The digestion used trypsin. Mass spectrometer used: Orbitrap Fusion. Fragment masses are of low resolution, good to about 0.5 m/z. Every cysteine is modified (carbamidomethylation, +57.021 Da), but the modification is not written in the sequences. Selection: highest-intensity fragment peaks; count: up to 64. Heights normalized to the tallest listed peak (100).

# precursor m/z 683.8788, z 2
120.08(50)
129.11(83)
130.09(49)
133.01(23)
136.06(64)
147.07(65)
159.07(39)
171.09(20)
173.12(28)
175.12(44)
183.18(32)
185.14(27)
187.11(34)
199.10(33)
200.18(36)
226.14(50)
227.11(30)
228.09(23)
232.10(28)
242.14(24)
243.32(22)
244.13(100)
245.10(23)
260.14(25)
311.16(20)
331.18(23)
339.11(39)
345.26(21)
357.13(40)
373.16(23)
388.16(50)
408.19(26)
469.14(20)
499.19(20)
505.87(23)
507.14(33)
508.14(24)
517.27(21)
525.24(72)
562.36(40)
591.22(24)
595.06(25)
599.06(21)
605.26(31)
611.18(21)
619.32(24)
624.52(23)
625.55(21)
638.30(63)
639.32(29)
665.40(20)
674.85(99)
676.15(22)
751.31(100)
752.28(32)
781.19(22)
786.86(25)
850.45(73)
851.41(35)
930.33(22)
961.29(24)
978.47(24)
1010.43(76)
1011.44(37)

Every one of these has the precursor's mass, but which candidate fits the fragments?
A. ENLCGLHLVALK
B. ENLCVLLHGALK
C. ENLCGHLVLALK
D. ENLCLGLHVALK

B. Count of matched b and y ions: 13 for A, 16 for B, 12 for C and 13 for D.

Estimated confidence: 0.99
Interpreted peaks: 129.11 is y1-H2O, 147.07 is y1, 242.14 is y2-H2O, 244.13 is b2, 260.14 is y2, 331.18 is y3, 339.11 is b3-H2O, 357.13 is b3, 388.16 is y4, 499.19 is b4-H2O, 505.87 is y9²⁺, 507.14 is y5-H2O, 525.24 is y5, 562.36 is y10²⁺, 619.32 is y11²⁺, 638.30 is y6, 639.32 is y6+i, 674.85 is prec-H2O²⁺, 751.31 is y7, 752.28 is y7+i, 850.45 is y8, 851.41 is y8+i, 1010.43 is y9, 1011.44 is y9+i